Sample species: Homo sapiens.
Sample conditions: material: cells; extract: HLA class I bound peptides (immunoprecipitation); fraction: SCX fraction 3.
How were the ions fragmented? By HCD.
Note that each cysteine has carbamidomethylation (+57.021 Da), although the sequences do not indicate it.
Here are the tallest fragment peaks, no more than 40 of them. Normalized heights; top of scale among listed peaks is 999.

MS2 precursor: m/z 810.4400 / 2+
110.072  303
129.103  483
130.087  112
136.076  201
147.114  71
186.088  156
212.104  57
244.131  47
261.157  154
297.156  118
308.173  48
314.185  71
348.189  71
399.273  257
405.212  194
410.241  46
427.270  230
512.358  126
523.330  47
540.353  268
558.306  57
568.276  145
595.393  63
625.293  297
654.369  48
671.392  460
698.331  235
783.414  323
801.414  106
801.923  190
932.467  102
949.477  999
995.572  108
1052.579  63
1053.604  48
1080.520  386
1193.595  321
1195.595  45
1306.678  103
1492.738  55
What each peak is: 147.114 is y1; 261.157 is y2; 348.189 is y3; 405.212 is y4; 568.276 is y5; 625.293 is y6; 949.477 is y9; 1080.520 is y10; 1193.595 is y11; 1306.678 is y12; 314.185 is b3; 427.270 is b4; 540.353 is b5; 671.392 is b6; 995.572 is b9; 129.103 is y1-H2O; 130.087 is y1-NH3; 244.131 is y2-NH3; 297.156 is b3-NH3; 410.241 is b4-NH3; 523.330 is b5-NH3; 654.369 is b6-NH3; 399.273 is a4; 512.358 is a5; 801.923 is p-NH3^2; 186.088 is internal GQ; 212.104 is internal PN; 136.076 is imm(Y)
Putative IDs: {"KGQILMPNIGYGSNK": "fairly high"}
PTMs: none; Calculated mass: 1618.8501 Da; Share of listed intensity explained: 80%; Bonds covered: 10 of 14; Species: Homo sapiens